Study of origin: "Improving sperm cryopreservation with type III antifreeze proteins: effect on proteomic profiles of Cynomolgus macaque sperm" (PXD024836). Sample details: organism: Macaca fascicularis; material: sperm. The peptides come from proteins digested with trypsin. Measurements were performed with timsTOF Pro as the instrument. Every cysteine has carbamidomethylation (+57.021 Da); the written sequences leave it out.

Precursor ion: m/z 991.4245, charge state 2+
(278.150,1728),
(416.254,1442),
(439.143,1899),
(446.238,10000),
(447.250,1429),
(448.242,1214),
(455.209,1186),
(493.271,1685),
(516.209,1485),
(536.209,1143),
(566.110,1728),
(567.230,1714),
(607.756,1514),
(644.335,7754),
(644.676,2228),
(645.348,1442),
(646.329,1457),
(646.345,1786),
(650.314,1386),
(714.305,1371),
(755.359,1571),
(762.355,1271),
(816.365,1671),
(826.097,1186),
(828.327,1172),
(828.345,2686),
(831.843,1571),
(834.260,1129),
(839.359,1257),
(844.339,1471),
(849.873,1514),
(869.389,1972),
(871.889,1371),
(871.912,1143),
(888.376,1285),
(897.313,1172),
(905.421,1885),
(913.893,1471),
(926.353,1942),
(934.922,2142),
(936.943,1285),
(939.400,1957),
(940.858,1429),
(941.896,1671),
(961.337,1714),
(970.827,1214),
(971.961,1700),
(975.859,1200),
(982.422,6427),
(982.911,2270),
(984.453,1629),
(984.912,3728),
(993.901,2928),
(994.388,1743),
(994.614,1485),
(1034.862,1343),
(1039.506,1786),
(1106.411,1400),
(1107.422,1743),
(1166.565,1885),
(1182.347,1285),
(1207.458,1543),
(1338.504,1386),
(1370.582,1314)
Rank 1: VGYYETDN(+0.98)YTMPTPAMK (prob. 0.95)
Modifications: deamidation on N8
Elemental formula: C88H128N18O30S2
Precursor error: -7.1 ppm
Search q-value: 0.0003
Residues whose order the peaks leave open: G2-Y3, Y4-E5, T6-D7, N8-Y9, P12-T13, P14-A15, M16-K17
Peaks accounted for:
m/z 446.238: y4
m/z 644.335: y6
m/z 982.422: prec-H2O++
m/z 828.345: b7
m/z 982.911: prec-NH3++
m/z 1107.422: b9 13C
m/z 278.150: y2
m/z 941.896: y16++
m/z 831.843: y14++
m/z 1207.458: b10
m/z 1106.411: b9
m/z 1338.504: b11
m/z 1370.582: y12